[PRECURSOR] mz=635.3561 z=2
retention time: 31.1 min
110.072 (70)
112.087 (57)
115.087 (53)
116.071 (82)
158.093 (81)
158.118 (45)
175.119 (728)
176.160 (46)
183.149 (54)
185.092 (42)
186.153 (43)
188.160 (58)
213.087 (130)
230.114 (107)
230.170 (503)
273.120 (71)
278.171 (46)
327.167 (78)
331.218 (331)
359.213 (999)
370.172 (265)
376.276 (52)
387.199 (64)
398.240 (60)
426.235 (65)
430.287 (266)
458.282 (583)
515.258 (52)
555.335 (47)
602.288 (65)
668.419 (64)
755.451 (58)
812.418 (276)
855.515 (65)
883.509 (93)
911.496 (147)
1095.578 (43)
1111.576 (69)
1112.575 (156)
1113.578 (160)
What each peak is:
y1: 175.119
y3: 387.199
y5: 515.258
y6: 602.288
y9: 911.496
b1: 359.213
b2: 458.282
b3: 555.335
b4: 668.419
b5: 755.451
b7: 883.509
y1-NH3: 158.093
y2-NH3: 273.120
y3-NH3: 370.172
a1: 331.218
a2: 430.287
a7: 855.515
internal PD-CO: 185.092
internal PD: 213.087
internal PLSGA: 426.235
imm R-NH3: 112.087
cleaved tag: 230.170
Proposed peptide: (tmt)-EVPLSGAPDR
Match confidence: 99%
Calculated mass: 1268.6928 Da; Mass error: +3.8 ppm; Bond coverage: 7 of 9; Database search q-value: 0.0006; Protein: LIM domain only 7 (Lmo7, A0AAQ4VMW3); Location: 528-537; Taxon: Mus musculus; Measured neutral mass: 1268.698 Da; Stretches of unproven order: G6-A7, P8-D9

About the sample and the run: The sample was taken from Mus musculus. Conditions of this sample: strain: C57BL/6 background; material: tibialis anterior muscle; health: mixed: healthy and Duchenne muscular dystrophy models; time: 80 weeks of age; multiplexed genotypes: wild type, mdx, mdx52 (3 mice each); fraction: IEF fraction 32. For digestion, trypsin was used. Recorded with HCD fragmentation (instrument: Q Exactive).